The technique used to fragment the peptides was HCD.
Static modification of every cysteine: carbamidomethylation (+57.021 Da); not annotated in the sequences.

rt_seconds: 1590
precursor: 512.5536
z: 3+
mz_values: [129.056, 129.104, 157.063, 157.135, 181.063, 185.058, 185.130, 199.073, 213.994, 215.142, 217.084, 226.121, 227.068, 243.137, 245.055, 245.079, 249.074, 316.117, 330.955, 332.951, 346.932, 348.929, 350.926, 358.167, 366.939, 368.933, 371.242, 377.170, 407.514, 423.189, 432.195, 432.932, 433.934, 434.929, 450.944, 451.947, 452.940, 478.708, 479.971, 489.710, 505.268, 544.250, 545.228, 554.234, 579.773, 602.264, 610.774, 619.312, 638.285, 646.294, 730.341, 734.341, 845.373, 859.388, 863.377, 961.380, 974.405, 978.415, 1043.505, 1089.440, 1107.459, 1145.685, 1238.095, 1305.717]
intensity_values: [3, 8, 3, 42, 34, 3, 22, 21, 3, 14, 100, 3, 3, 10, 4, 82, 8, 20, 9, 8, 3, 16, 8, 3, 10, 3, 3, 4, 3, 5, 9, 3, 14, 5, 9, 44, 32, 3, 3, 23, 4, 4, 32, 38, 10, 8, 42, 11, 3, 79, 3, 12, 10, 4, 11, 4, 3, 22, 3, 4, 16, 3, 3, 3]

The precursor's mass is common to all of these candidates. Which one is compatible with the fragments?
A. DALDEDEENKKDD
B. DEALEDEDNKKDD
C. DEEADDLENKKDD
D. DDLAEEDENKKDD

DEALEDEDNKKDD, choice B. b and y ion matches: 4 for A, 15 for B, 6 for C and 6 for D.

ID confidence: very strong
Annotation: AL-28 internal (157.135), AL internal (185.130), LE-28 internal (215.142), a2 (217.084), b2-18 (227.068), LE internal (243.137), b2 (245.079), y2 (249.074), b3 (316.117), LED internal (358.167), NKK internal (371.242), y3 (377.170), y7-18(2+) (423.189), y7(2+) (432.195), y8(2+) (489.710), y4 (505.268), y9-18(2+) (545.228), y9(2+) (554.234), y10-17(2+) (602.264), y10(2+) (610.774), y5 (619.312), y11(2+) (646.294), y6 (734.341), y7-18 (845.373), y7 (863.377), y8-17 (961.380), y8 (978.415), y9-18 (1089.440), y9 (1107.459)